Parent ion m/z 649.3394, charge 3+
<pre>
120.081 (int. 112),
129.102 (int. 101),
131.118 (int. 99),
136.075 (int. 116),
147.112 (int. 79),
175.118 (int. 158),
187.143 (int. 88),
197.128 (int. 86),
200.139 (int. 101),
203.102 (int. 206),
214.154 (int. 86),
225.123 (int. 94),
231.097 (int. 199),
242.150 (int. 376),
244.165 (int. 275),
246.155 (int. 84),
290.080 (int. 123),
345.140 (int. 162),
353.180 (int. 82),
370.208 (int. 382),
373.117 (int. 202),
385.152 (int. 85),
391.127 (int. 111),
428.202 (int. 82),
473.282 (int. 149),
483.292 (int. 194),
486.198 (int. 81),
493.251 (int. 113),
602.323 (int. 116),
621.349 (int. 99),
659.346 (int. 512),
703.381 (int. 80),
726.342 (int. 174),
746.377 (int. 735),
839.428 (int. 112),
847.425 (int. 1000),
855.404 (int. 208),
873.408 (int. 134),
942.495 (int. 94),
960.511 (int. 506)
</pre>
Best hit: IQQIC(+57.02)ETILTSGENLAR
Certainty: 99%
Modifications: carbamidomethylation on C5
Elemental formula: C81H140N24O29S
Precursor error: +1.3 ppm
Intensity explained: 74%
Protein: Glutathione S-transferase LANCL1 (LANCL1, O43813)
Species: Homo sapiens
Neutral mass: 1944.996 Da
Stretches of unproven order: I1-Q2, C5-T7, N14-L15
Fragment ions:
m/z 175.118: y1
m/z 246.155: y2
m/z 473.282: y4
m/z 602.323: y5
m/z 659.346: y6
m/z 746.377: y7
m/z 847.425: y8
m/z 960.511: y9
m/z 242.150: b2
m/z 370.208: b3
m/z 483.292: b4
m/z 873.408: b7
m/z 942.495: y9-H2O
m/z 225.123: b2-NH3
m/z 353.180: b3-NH3
m/z 855.404: b7-H2O
m/z 214.154: a2
m/z 203.102: internal-ET-CO
m/z 231.097: internal-ET
m/z 290.080: internal-C(+57.02)E
m/z 373.117: internal-C(+57.02)ET-H2O
m/z 391.127: internal-C(+57.02)ET

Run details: Biological source: Homo sapiens. The sample: clinical group: histologically normal; time: adult; material: retina; extract: basic reversed-phase peptide fractionation; method: basic reversed-phase fractionation, LTQ Orbitrap Elite; fraction: 19. The spectra were recorded with HCD fragmentation.